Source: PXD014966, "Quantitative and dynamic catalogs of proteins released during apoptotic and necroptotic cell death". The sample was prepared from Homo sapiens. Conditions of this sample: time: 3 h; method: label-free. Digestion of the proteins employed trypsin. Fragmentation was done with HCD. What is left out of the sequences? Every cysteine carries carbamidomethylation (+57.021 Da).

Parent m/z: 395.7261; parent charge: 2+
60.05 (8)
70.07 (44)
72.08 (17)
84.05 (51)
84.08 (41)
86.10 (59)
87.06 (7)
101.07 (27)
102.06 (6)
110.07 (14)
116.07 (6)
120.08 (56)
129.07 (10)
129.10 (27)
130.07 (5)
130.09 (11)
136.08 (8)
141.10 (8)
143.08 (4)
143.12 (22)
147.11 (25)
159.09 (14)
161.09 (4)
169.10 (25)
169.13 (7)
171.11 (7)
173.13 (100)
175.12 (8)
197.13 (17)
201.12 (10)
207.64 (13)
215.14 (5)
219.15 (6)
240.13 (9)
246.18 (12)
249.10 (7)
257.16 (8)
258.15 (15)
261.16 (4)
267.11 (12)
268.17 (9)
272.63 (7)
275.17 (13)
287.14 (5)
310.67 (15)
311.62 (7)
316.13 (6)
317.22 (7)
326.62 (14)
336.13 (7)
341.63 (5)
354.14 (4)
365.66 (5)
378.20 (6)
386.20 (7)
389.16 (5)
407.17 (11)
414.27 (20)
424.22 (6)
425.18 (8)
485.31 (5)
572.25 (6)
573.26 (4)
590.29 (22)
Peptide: GLPVYNK, 0.95
Mods: none; Chemical formula: C37H59N9O10; Calculated mass: 789.4385 Da; Mass error: -1.1 ppm; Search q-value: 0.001; Taxon: Homo sapiens; Observed mass: 789.438 Da; Order taken from the database: G1-L2
Marked peaks: 70.07: immonium P | 72.08: immonium V | 84.08: immonium K-NH3 | 86.10: immonium L/I | 87.06: immonium N | 129.10: y1-H2O+ | 130.09: y1-NH3+ | 136.08: immonium Y | 143.12: a2+ | 147.11: y1+ | 171.11: b2+ | 261.16: y2+ | 268.17: b3+ | 310.67: y5++ | 424.22: y3+
Likely also present: EHSAFQAPAVK (3+, m/z 395.54): 246.18: y2+ | 267.11: b2+ | 317.22: y3+ | 354.14: b3+ | 414.27: y4+ | 425.18: b4+ | 485.31: y5+ | 572.25: b5+